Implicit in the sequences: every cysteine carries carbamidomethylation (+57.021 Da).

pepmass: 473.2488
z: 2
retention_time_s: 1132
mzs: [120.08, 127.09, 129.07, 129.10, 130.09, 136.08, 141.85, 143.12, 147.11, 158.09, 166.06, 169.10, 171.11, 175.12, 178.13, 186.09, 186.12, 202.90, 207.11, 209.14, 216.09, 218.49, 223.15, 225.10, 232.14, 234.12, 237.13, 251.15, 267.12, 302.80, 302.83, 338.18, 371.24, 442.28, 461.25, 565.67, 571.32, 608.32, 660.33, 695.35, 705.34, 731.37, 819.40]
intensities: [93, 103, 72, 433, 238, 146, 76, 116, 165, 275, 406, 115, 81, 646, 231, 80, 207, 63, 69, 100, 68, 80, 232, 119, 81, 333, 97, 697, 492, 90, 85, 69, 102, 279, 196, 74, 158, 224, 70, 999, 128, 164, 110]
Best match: LHSFANTR
Posterior probability: 0.99
Competing matches: none
Mods: none
Formula: C41H64N14O12
Theoretical neutral mass: 944.4828 Da
Taxon: Proteus mirabilis
Measured neutral mass: 944.483 Da
Peak annotations: 120.08 [imm F], 158.09 [y1-NH3], 175.12 [y1], 186.09 [internal AN], 223.15 [a2], 225.10 [internal HS], 234.12 [b4-H2O++], 251.15 [b2], 338.18 [b3], 461.25 [y4], 608.32 [y5], 695.35 [y6]

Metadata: Species in the dataset: Candida albicans and Proteus mirabilis HI4320. The protease used was trypsin. The instrument in this experiment was Q Exactive HF.